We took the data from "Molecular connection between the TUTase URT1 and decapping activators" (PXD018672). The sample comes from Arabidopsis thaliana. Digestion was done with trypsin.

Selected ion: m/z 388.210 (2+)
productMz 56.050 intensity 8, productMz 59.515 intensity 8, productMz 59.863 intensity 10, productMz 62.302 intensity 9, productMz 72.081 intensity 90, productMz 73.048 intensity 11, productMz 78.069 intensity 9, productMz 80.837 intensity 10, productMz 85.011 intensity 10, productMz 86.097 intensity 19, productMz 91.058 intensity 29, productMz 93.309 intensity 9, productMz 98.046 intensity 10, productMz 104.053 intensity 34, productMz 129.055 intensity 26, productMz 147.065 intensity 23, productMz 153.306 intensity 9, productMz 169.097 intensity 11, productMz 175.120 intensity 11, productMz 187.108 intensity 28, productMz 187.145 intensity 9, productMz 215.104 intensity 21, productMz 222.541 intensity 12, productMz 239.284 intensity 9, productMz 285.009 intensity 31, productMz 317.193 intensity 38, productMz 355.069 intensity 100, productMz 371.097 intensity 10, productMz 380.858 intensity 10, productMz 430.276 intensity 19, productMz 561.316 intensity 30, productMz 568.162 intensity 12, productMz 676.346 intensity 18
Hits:
1. VDMIAAR: 99%
Elemental formula: C32H58N10O10S
Theoretical neutral mass: 774.4058 Da
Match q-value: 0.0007
Residues the ladder does not order: none
Fragment ions:
- 175.120: y1
- 317.193: y3
- 430.276: y4
- 561.316: y5
- 676.346: y6
- 215.104: b2
- 187.108: a2
- 72.081: immonium V
- 86.097: immonium L/I
- 104.053: immonium M